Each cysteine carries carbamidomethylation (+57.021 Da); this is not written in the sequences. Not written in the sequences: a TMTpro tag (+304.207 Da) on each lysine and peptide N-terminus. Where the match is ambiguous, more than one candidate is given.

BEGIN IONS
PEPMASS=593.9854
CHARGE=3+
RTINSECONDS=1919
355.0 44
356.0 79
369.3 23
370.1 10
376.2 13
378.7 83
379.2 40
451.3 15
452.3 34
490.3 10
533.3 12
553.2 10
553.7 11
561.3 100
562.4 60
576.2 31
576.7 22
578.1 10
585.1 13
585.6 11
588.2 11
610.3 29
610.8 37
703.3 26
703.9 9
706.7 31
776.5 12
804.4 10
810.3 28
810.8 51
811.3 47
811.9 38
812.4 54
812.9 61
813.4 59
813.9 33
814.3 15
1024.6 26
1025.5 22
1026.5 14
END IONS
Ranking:
1. AGGAPPPGDSSGRPPR, 90%
Calculated mass: 1778.9348 Da
Precursor mass error: -0.3 ppm
Matched intensity: 23%
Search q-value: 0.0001
Organism: Streptomyces formicae
Residues the ladder does not order: P5-D9, S10-R13, P14-R16
Matched peaks: 369.3 y3 +PPR, 610.8 y12++, 703.3 y15++ +GGA, 376.2 b1 +A, 490.3 b3 +GG, 561.3 b4 +A, 1024.6 b9, 706.7 b13++, 533.3 a4, 588.2 p-H2O+++

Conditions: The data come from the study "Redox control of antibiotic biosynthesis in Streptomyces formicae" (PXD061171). The analysed material came from Streptomyces formicae. Conditions of this sample: material: whole-cell biomass; medium: SFM agar; time: 5 days growth. Peptides were generated by digestion with trypsin. The fragmentation method was CID, and the measurements were made on Orbitrap Eclipse. The fragment scans are low resolution (about ±0.5 m/z).